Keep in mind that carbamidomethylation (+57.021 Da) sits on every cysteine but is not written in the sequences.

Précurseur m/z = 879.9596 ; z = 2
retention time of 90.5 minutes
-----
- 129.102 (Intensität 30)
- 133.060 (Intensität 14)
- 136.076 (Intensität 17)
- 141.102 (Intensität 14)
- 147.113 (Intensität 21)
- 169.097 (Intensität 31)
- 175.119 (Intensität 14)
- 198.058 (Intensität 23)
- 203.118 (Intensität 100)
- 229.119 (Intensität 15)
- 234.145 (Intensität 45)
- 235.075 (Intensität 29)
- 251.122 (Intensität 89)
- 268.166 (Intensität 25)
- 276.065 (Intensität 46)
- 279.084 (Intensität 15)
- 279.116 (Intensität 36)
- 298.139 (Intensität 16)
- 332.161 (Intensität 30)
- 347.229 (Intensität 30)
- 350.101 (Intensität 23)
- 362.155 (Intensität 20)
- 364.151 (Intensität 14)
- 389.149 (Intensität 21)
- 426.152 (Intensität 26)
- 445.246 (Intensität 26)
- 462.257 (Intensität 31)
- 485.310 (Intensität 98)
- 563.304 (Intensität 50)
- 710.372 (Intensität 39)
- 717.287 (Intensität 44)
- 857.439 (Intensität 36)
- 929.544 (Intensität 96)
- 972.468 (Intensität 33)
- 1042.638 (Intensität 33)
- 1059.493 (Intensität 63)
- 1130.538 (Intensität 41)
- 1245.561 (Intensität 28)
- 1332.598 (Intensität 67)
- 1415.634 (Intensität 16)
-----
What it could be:
- DCLDNVIPAYLPAVAK	90%
Elemental formula: C79H127N19O24S; Monoisotopic mass: 1757.9022 Da; Explained intensity: 34%; Cleavages seen: 6 of 15; Residues whose order the peaks leave open: D1-C2, D4-V6, P8-L11, P12-A15
Peak assignments:
147.113  y1
485.310  y5
929.544  y9
1042.638  y10
276.065  b2
389.149  b3
717.287  b6
129.102  y1-18
268.166  internal PAV
332.161  internal PAY
445.246  internal IPAY
136.076  immonium Y
Probable second peptide in the scan: FMM[Oxidation]SDASDFFTDLSK (2+, m/z 879.37): y2 234.145, b2 279.116, y3 347.229, b3 426.152, y4 462.257, y5 563.304, y6 710.372, y7 857.439, y8 972.468, y9 1059.493, y10 1130.538, y11 1245.561, y12 1332.598

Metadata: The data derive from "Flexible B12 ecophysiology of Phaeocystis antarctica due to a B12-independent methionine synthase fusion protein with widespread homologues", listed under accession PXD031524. The origin of the sample is Phaeocystis antarctica. Proteolysis: trypsin. Run on Q Exactive.